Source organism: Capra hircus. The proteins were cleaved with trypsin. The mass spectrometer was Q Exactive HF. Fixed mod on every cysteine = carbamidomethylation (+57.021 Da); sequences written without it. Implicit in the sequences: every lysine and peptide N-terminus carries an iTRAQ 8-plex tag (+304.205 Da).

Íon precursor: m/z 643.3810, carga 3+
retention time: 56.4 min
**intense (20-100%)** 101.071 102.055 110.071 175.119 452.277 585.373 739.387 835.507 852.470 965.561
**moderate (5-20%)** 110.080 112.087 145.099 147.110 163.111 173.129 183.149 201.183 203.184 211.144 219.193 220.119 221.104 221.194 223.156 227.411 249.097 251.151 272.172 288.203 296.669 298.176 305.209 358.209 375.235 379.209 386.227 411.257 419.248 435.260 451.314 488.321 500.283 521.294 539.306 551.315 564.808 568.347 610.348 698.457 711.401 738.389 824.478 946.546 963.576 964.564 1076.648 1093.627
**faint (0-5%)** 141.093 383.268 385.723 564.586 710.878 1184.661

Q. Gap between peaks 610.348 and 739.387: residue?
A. For a gap of 129.039, the match is glutamate (E), with residue mass 129.043.

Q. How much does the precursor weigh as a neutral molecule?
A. Neutral mass = 3 × (m/z − 1.00728) = 1927.121 Da.

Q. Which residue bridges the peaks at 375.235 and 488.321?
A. The residue mass of leucine or isoleucine (L/I) is 113.084, which matches the gap of 113.086.

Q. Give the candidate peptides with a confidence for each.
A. FSAELIQHIPLSLR
Confidence in the match: 99%

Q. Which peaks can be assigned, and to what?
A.
  175.119 y1
  288.203 y2
  375.235 y3
  488.321 y4
  585.373 y5
  698.457 y6
  835.507 y7
  963.576 y8
  1076.648 y9
  452.277 b1
  539.306 b2
  610.348 b3
  739.387 b4
  852.470 b5
  965.561 b6
  1093.627 b7
  358.209 y3-NH3
  568.347 y5-NH3
  946.546 y8-NH3
  521.294 b2-H2O
  711.401 a4
  824.478 a5
  964.564 precursor^2
  183.149 int IP-CO
  211.144 int IP
  223.156 int HI-CO
  251.151 int HI
  298.176 int PLS
  379.209 int IQH
  411.257 int IPLS
  101.071 immonium Q
  102.055 immonium E
  110.071 immonium H
  112.087 immonium R-NH3